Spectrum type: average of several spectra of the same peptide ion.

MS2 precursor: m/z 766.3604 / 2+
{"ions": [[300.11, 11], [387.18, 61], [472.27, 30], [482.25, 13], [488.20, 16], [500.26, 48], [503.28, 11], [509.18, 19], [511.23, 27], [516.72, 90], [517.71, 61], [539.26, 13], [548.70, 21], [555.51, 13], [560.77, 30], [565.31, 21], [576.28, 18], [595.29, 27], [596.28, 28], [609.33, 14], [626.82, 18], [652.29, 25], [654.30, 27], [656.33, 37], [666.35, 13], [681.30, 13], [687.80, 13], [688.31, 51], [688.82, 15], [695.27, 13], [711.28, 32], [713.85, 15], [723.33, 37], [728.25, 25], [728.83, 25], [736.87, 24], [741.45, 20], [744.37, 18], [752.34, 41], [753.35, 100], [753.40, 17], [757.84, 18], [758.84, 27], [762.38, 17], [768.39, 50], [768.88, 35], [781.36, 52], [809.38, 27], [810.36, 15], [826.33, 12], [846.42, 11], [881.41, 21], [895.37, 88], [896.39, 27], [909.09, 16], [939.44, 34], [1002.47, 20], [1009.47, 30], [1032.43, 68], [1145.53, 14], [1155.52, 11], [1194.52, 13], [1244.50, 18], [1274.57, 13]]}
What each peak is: 595.29 y5; 652.29 y6; 723.33 y7; 895.37 y9; 1032.43 y10; 516.72 y10(2+); 1145.53 y11; 1274.57 y12; 387.18 b4; 500.26 b5; 752.34 b7; 809.38 b8; 1194.52 b13; 482.25 b5-H2O; 472.27 a5; 781.36 a8; 757.84 precursor-NH3(2+); 896.39 y9 isotope
Leading candidate: SAVELHDGAGAGEYR
Confidence: 0.99
Matched intensity: 39%
Backbone bonds with an ion: 9 of 14
Residues whose order the peaks leave open: S1-V3, A11-E13, Y14-R15

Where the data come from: Sample organism: Zea mays. Fragmentation type: CID.